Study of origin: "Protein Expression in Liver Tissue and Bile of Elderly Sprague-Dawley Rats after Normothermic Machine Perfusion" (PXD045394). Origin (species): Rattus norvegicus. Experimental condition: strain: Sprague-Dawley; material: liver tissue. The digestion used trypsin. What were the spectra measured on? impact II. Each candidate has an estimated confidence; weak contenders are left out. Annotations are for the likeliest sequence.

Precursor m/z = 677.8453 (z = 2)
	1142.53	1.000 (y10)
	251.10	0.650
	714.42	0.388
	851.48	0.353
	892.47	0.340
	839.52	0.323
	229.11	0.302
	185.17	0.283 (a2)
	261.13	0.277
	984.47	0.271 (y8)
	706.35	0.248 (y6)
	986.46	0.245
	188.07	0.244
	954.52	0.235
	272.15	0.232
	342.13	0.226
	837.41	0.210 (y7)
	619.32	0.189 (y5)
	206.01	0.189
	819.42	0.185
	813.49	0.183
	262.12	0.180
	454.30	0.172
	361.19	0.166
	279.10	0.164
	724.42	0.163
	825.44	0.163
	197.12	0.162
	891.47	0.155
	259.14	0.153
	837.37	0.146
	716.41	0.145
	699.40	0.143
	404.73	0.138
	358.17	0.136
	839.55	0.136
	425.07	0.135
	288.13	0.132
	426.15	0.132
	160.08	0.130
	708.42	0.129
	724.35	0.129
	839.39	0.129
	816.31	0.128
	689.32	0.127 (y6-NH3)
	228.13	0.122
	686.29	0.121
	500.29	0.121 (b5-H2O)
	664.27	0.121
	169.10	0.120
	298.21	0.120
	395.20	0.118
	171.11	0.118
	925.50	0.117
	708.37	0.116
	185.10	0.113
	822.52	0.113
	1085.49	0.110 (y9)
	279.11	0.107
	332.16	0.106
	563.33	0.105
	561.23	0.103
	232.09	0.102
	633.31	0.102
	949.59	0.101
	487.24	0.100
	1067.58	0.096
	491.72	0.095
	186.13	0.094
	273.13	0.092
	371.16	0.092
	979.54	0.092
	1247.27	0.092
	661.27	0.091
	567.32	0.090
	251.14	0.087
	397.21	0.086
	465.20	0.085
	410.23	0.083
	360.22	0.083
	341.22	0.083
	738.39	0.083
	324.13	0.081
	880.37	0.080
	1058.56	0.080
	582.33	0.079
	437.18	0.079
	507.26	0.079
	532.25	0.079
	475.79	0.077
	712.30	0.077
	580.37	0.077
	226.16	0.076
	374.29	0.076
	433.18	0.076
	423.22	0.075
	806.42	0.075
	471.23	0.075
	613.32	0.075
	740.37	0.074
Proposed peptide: LVGTFMSALEMR
Match probability: 99%
PTMs: none
Mass error: -1.8 ppm
Share of listed intensity explained: 17%
Backbone bonds with an ion: 6 of 11
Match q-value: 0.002
Measured neutral mass: 1353.676 Da
Peptide ends: one end was not made by the enzyme